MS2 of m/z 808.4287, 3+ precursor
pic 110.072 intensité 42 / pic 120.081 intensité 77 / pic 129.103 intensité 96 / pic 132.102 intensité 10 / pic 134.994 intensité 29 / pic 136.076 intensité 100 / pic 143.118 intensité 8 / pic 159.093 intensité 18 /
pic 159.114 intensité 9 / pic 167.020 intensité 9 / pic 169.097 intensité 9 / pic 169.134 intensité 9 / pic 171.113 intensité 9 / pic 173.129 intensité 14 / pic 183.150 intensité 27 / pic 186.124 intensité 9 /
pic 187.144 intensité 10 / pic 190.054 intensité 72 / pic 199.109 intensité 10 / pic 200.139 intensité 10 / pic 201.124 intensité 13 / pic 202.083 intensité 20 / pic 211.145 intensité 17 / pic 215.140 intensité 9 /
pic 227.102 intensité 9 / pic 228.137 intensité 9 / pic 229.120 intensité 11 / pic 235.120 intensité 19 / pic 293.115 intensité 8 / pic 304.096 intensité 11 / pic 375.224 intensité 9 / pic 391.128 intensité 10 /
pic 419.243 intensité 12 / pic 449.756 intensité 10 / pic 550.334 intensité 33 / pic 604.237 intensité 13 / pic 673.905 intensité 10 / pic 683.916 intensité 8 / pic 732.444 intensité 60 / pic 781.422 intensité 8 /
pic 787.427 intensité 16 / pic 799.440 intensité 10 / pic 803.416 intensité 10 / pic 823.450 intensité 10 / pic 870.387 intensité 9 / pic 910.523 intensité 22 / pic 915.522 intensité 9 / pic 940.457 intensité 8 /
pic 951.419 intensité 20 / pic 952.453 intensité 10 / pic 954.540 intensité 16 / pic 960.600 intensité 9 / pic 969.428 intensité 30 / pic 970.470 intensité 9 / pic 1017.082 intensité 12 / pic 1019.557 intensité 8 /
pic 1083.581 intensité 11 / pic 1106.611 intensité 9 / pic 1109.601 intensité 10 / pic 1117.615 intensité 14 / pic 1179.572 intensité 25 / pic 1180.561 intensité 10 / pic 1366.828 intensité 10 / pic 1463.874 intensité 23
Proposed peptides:
1) [+42.0106]-M[+15.9949]NSNVENLPPHIIRLVYKEV (prob. 90%)
Mods: acetylation on the N-terminus and oxidation on M1
Elemental formula: C108H175N29O32S
Matched intensity: 35%
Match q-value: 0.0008
Neutral mass: 2422.264 Da
Order not fixed by the main ion series: N4-V5, E6-L8, P10-Y17, K18-V20
Identified fragments:
pic 110.072 intensité 42 = imm H / pic 120.081 intensité 77 = ? / pic 129.103 intensité 96 = ? / pic 132.102 intensité 10 = ? / pic 134.994 intensité 29 = ? / pic 136.076 intensité 100 = imm Y / pic 143.118 intensité 8 = ? / pic 159.093 intensité 18 = ? /
pic 159.114 intensité 9 = ? / pic 167.020 intensité 9 = ? / pic 169.097 intensité 9 = ? / pic 169.134 intensité 9 = ? / pic 171.113 intensité 9 = ? / pic 173.129 intensité 14 = ? / pic 183.150 intensité 27 = ? / pic 186.124 intensité 9 = ? /
pic 187.144 intensité 10 = ? / pic 190.054 intensité 72 = b(1) / pic 199.109 intensité 10 = ? / pic 200.139 intensité 10 = ? / pic 201.124 intensité 13 = ? / pic 202.083 intensité 20 = ? / pic 211.145 intensité 17 = ? / pic 215.140 intensité 9 = ? /
pic 227.102 intensité 9 = ? / pic 228.137 intensité 9 = ? / pic 229.120 intensité 11 = y(2)-18 / pic 235.120 intensité 19 = ? / pic 293.115 intensité 8 = ? / pic 304.096 intensité 11 = b(2) / pic 375.224 intensité 9 = y(3) / pic 391.128 intensité 10 = b(3) /
pic 419.243 intensité 12 = ? / pic 449.756 intensité 10 = ? / pic 550.334 intensité 33 = ? / pic 604.237 intensité 13 = b(5) / pic 673.905 intensité 10 = ? / pic 683.916 intensité 8 = y(11)^2+ / pic 732.444 intensité 60 = y(12)^2+ / pic 781.422 intensité 8 = ? /
pic 787.427 intensité 16 = ? / pic 799.440 intensité 10 = ? / pic 803.416 intensité 10 = ? / pic 823.450 intensité 10 = ? / pic 870.387 intensité 9 = ? / pic 910.523 intensité 22 = y(15)^2+ / pic 915.522 intensité 9 = ? / pic 940.457 intensité 8 = ? /
pic 951.419 intensité 20 = ? / pic 952.453 intensité 10 = ? / pic 954.540 intensité 16 = ? / pic 960.600 intensité 9 = ? / pic 969.428 intensité 30 = ? / pic 970.470 intensité 9 = ? / pic 1017.082 intensité 12 = y(17)^2+ / pic 1019.557 intensité 8 = ? /
pic 1083.581 intensité 11 = ? / pic 1106.611 intensité 9 = ? / pic 1109.601 intensité 10 = ? / pic 1117.615 intensité 14 = y(19)^2+ / pic 1179.572 intensité 25 = ? / pic 1180.561 intensité 10 = ? / pic 1366.828 intensité 10 = y(11) / pic 1463.874 intensité 23 = y(12)

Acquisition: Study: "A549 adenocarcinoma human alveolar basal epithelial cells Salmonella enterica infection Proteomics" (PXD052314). Species in the dataset: Escherichia coli and Homo sapiens. Sample details: strain: A549; material: cells. Which protease was used? None; the peptides were measured undigested. Instrument: Orbitrap Exploris 480; fragmentation: HCD.